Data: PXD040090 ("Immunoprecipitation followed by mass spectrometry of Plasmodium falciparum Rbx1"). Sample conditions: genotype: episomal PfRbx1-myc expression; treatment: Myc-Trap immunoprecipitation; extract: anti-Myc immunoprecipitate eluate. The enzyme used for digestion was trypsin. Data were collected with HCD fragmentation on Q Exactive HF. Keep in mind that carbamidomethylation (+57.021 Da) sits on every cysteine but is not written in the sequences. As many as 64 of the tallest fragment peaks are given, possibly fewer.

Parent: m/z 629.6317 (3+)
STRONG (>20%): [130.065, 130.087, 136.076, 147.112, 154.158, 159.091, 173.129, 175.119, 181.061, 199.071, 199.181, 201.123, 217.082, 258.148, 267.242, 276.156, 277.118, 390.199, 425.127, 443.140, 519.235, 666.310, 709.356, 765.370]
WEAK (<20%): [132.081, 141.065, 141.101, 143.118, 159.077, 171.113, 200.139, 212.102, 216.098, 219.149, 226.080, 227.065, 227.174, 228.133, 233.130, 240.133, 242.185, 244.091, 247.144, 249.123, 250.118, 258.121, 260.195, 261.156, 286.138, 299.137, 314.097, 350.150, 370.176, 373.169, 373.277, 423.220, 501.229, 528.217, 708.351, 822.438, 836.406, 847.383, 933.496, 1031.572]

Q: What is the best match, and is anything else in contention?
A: EDSEIKYWAVFENEK (0.99)

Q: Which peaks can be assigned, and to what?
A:
130.087	y1-17
136.076	imm Y
143.118	int. AV-28
147.112	y1
159.091	imm W
171.113	int. AV
216.098	int. EN-28
217.082	a2
219.149	int. VF-28
226.080	int. EN-18
227.065	b2-18
242.185	int. IK
244.091	int. EN
247.144	int. VF
249.123	int. FE-28
258.121	int. WA
258.148	y2-18
276.156	y2
277.118	int. FE
314.097	b3-18
350.150	int. YW
373.169	y3-17
390.199	y3
443.140	b4-18
501.229	y4-18
519.235	y4
666.310	y5
765.370	y6
836.406	y7
847.383	b7-18